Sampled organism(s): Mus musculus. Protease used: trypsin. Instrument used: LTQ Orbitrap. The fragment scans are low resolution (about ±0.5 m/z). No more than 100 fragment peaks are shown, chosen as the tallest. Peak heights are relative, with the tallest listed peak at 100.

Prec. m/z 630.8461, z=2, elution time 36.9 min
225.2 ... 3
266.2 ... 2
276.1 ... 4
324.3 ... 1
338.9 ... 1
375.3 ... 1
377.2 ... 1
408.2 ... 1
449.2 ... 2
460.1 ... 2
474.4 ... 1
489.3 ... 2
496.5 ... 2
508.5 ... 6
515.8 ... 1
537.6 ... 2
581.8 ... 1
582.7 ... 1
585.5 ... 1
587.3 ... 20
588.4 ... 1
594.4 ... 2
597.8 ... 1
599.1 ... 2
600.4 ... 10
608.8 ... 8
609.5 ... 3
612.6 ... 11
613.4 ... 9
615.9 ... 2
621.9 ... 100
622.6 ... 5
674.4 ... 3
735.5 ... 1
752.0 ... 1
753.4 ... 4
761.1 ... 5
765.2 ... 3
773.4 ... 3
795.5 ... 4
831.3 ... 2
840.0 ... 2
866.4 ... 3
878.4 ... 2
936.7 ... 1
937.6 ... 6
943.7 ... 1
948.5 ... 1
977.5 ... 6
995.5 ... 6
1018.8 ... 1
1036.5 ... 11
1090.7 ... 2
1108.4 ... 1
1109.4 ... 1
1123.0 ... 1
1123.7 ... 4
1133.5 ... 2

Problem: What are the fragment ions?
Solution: b2 (225.2), y2 (266.2), y4 (508.5), precursor-18^2+ (621.9), b8 (753.4), y9 (937.6), b10-18 (977.5), b10 (995.5), y10 (1036.5), y11 (1123.7)

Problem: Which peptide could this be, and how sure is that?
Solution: HSVATAADLELK[Label:13C(6)] - 99%